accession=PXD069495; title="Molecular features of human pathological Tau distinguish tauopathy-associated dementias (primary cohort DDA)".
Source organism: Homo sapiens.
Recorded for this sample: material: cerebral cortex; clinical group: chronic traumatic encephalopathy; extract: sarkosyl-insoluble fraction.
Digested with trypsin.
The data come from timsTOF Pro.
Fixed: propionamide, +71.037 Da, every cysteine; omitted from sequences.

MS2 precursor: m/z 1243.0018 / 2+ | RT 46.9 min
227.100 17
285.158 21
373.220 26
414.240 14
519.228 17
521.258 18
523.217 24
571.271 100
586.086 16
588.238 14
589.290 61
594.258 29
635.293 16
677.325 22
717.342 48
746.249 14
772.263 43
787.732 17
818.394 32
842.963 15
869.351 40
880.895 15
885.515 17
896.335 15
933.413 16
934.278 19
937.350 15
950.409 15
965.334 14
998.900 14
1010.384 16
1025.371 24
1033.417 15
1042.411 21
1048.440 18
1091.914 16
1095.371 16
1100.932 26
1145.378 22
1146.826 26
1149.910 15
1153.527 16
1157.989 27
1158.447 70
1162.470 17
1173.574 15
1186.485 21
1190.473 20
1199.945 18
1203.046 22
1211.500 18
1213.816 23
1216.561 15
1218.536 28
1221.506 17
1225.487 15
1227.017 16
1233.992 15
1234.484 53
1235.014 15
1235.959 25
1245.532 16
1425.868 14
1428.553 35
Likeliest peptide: SVDTSVQTDDEDQDEWDM[+15.9949]PTR (0.90)
Modifications: oxidation on M18; Elemental formula: C99H149N27O46S; Calculated monoisotopic mass: 2483.9871 Da; Error: +0.8 ppm; Matched intensity: 29%; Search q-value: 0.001; Source protein: Protein piccolo (PCLO, Q9Y6V0); Protein positions: 3467-3487; Order not fixed by the main ion series: S1-V6, E11-D14, E15-W16, D17-M18, P19-R21
Fragment matches: b6-H2O at 571.271, b6 at 589.290, precursor-NH3^2 at 1234.484, b7 at 717.342, b8 at 818.394, y3 at 373.220, y20-H2O^2 at 1190.473, b10 at 1048.440, b9 at 933.413, y5 at 635.293, y17-NH3^2 at 1033.417, precursor-H2O^2 at 1233.992, y7 at 950.409